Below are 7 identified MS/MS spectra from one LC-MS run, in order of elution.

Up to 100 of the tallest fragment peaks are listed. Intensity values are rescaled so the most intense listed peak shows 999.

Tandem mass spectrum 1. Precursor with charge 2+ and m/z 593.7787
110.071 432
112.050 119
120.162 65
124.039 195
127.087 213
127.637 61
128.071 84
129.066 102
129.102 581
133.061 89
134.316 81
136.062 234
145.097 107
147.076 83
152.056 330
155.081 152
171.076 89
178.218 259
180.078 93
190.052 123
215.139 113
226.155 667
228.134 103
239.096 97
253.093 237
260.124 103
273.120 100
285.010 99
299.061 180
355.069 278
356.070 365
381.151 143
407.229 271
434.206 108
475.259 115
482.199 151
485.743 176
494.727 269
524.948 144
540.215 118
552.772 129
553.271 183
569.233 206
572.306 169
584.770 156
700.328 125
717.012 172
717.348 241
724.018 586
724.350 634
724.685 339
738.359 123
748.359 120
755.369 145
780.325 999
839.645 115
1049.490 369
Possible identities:
* HDQTSPNPKY | probable
Modified residues: none
Calculated mass: 1185.5415 Da
Intensity explained: 27%
Bond coverage: 6 of 9
From protein: Tricarboxylate transport protein, mitochondrial (SLC25A1, P53007)
Protein's organism: Homo sapiens
Annotated peaks:
mz,ion
110.071,imm H
253.093,b2
381.151,b3
407.229,y3
482.199,b4
494.727,b9-17(2+)
569.233,b5
584.770,prec-18(2+)
780.325,b7
1049.490,y9

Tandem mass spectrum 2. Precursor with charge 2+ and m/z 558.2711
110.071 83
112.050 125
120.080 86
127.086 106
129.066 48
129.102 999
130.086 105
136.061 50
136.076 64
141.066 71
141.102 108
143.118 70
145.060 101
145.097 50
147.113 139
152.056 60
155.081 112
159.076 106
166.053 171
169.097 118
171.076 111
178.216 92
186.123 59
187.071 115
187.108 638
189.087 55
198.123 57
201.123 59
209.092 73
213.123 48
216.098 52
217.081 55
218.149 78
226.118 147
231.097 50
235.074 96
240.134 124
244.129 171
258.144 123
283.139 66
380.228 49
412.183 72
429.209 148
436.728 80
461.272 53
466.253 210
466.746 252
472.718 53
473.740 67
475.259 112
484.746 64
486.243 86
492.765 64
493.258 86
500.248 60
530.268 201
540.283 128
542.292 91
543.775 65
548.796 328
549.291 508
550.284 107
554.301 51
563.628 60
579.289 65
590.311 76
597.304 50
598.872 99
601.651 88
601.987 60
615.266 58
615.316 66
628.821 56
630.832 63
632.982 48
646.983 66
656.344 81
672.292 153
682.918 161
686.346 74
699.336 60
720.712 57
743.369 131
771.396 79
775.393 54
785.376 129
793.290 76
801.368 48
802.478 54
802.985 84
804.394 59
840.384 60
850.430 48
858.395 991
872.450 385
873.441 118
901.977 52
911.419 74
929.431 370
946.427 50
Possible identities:
* SGLDGAKGDAGPA | confident
Modified residues: none
Calculated mass: 1114.5255 Da
Intensity explained: 28%
Bond coverage: 7 of 12
From protein: Collagen alpha-1(I) chain (COL1A1, P02452)
Protein's organism: Homo sapiens
Annotated peaks:
mz,ion
145.060,b2
169.097,y2-18
187.108,y2
226.118,y3-18
240.134,b3-18
244.129,y3
258.144,b3
412.183,b5-18
486.243,y11(2+)
597.304,y7-18
686.346,b8
743.369,y9
801.368,b9
840.384,y10-18
858.395,y10
911.419,b11-18
929.431,b11

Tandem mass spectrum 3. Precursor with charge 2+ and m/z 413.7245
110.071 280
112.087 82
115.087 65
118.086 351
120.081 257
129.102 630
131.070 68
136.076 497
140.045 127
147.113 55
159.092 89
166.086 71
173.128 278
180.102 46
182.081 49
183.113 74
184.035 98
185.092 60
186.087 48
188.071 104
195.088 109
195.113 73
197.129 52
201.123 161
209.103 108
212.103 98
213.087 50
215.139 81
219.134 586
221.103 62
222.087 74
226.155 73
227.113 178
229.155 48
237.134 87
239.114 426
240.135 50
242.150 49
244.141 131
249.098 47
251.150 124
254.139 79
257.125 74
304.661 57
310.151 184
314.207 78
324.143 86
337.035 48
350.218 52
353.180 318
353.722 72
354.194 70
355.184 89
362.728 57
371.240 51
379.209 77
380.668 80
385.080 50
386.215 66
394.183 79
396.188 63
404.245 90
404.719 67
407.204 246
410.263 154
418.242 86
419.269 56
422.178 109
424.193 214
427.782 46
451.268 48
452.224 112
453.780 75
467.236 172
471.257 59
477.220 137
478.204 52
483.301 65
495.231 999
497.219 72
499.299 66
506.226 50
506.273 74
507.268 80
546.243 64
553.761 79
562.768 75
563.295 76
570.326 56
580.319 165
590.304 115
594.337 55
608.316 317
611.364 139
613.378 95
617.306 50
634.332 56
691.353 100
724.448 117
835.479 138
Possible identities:
* THANALTV | probable
Modified residues: none
Calculated mass: 825.4345 Da
Intensity explained: 39%
Bond coverage: 6 of 7
Annotated peaks:
mz,ion
110.071,imm H
118.086,y1
201.123,y2-18
219.134,y2
221.103,b2-18
239.114,b2
257.125,internal ANA
304.661,b6(2+)
310.151,b3
314.207,y3-18
354.194,y7-18(2+)
355.184,b7(2+)
394.183,internal HANA
404.719,prec-18(2+)
424.193,b4
467.236,a5
477.220,b5-18
478.204,b5-17
495.231,b5
570.326,y6-18
580.319,a6
590.304,b6-18
608.316,b6
691.353,b7-18

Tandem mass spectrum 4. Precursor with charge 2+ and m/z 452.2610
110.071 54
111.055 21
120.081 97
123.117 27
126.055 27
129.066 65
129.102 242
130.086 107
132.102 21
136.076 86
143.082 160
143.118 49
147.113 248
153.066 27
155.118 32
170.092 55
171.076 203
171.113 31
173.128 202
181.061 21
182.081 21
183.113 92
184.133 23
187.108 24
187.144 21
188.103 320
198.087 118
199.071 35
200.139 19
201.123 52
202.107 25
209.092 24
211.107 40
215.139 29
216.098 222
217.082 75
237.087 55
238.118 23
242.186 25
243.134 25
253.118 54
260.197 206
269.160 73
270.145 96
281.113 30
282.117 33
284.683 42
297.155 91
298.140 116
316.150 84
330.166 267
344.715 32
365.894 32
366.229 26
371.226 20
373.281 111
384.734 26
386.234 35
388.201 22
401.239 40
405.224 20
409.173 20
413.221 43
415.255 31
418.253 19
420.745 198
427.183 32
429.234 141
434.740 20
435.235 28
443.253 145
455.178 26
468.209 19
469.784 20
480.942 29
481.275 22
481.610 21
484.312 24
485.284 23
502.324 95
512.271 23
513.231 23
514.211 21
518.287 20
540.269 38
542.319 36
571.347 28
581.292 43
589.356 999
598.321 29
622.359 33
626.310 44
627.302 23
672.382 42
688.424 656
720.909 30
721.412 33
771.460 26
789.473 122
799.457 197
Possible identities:
* NTVSELIK | confident
Modified residues: none
Calculated mass: 902.5073 Da
Intensity explained: 64%
Bond coverage: 7 of 7
From protein: 2,4-dienoyl-CoA reductase [(3E)-enoyl-CoA-producing], mitochondrial (DECR1, Q16698)
Protein's organism: Homo sapiens
Annotated peaks:
mz,ion
129.102,y1-18
130.086,y1-17
147.113,y1
173.128,internal TV-28
183.113,internal TV-18
187.108,internal VS
188.103,a2
198.087,b2-18
199.071,b2-17
201.123,internal TV
215.139,internal EL-28
216.098,b2
217.082,internal SE
242.186,y2-18
243.134,internal EL
260.197,y2
297.155,b3-18
298.140,b3-17
316.150,internal VSE
330.166,internal SEL
344.715,y6(2+)
373.281,y3
386.234,y7-18(2+)
429.234,internal VSEL
443.253,prec-18(2+)
484.312,y4-18
502.324,y4
513.231,b5-18
514.211,b5-17
571.347,y5-18
589.356,y5
626.310,b6-18
627.302,b6-17
688.424,y6
771.460,y7-18
789.473,y7

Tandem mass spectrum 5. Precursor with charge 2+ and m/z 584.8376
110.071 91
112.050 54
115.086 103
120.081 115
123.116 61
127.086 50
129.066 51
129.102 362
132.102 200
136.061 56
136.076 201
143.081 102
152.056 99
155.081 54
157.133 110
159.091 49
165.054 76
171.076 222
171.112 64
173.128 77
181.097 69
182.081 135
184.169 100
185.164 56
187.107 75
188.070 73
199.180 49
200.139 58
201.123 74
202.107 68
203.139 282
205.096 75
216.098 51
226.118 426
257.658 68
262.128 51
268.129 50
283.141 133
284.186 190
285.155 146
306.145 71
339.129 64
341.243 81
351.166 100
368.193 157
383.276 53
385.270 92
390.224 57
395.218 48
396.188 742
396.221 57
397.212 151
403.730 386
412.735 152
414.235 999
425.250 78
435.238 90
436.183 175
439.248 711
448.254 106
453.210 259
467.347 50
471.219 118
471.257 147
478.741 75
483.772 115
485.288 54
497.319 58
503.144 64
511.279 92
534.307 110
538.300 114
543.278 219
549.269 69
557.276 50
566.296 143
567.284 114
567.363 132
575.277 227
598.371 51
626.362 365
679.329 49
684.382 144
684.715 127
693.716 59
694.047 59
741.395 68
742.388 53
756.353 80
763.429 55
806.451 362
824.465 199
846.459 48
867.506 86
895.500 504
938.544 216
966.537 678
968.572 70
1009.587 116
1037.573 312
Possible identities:
* RIINEPTAAAI | probable
Modified residues: none
Calculated mass: 1167.6612 Da
Intensity explained: 33%
Bond coverage: 7 of 10
Annotated peaks:
mz,ion
132.102,y1
203.139,y2
383.276,b3
403.730,b7-18(2+)
412.735,b7(2+)
439.248,b8-18(2+)
448.254,b8(2+)
483.772,b9(2+)
497.319,b4
598.371,a5
626.362,b5
806.451,b7-18
824.465,b7
867.506,a8
895.500,b8
938.544,a9
966.537,b9
1037.573,b10

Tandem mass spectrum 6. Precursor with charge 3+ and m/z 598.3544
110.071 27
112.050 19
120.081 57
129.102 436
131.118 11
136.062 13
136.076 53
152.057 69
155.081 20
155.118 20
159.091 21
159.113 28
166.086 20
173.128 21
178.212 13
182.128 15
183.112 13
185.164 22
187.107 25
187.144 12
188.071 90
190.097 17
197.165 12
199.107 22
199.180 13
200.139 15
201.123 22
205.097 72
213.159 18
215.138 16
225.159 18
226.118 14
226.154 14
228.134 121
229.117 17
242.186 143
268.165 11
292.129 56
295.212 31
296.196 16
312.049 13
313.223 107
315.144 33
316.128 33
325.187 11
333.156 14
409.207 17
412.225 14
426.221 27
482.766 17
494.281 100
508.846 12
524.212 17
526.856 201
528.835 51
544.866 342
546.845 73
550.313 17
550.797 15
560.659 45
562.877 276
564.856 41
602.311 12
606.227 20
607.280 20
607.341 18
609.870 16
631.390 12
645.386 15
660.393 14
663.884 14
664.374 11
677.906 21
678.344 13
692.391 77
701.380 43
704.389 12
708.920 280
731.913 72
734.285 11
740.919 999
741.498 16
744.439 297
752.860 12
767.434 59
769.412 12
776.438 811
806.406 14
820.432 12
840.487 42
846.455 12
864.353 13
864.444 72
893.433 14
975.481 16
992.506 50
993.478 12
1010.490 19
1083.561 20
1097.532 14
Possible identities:
* LKAPGIIPRISVREPM[Oxidation] | probable
Modified residues: oxidation on M16
Calculated mass: 1792.0393 Da
Intensity explained: 51%
Bond coverage: 7 of 15
From protein: ATP synthase F(1) complex subunit alpha, mitochondrial (ATP5F1A, P25705)
Protein's organism: Homo sapiens
Annotated peaks:
mz,ion
199.107,y2-64
225.159,b2-17
226.118,internal APG
242.186,b2
268.165,internal PGI
295.212,b3-18
296.196,b3-17
313.223,b3
494.281,y13(3+)
550.797,y9(2+)
560.659,y15(3+)
607.341,y10(2+)
660.393,y12-64(2+)
663.884,y11(2+)
692.391,y12(2+)
708.920,y13-64(2+)
731.913,y13-18(2+)
740.919,y13(2+)
744.439,y14-64(2+)
767.434,y14-18(2+)
776.438,y14(2+)
840.487,y15(2+)
1083.561,y9-17

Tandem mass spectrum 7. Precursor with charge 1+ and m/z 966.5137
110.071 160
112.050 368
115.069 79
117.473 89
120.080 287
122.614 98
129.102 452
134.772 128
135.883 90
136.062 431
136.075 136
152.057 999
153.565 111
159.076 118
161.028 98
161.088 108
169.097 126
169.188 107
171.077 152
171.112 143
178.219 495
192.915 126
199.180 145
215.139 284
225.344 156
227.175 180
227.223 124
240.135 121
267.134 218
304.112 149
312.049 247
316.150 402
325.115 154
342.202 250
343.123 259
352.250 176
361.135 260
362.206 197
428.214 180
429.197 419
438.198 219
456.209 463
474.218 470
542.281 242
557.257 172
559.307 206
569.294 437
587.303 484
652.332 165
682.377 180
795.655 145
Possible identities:
* GTSDLLLTF | probable
Modified residues: none
Calculated mass: 965.5070 Da
Intensity explained: 36%
Bond coverage: 5 of 8
From protein: Vinculin (VCL, P18206)
Protein's organism: Homo sapiens
Annotated peaks:
mz,ion
120.080,imm F
159.076,b2
267.134,y2
304.112,internal TSD
316.150,internal SDL
342.202,internal DLL
343.123,b4-18
361.135,b4
362.206,y3-18
456.209,b5-18
474.218,b5
559.307,a6
569.294,b6-18
587.303,b6
682.377,b7-18

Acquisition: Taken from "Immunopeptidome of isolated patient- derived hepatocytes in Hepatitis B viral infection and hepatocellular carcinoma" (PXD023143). Sample origin: Homo sapiens. Sample conditions: extract: HLA-I bound peptides (immunoprecipitation). A protease was not used on the sample before the peptides were measured. Instrument: Orbitrap Fusion Lumos; fragmentation: HCD.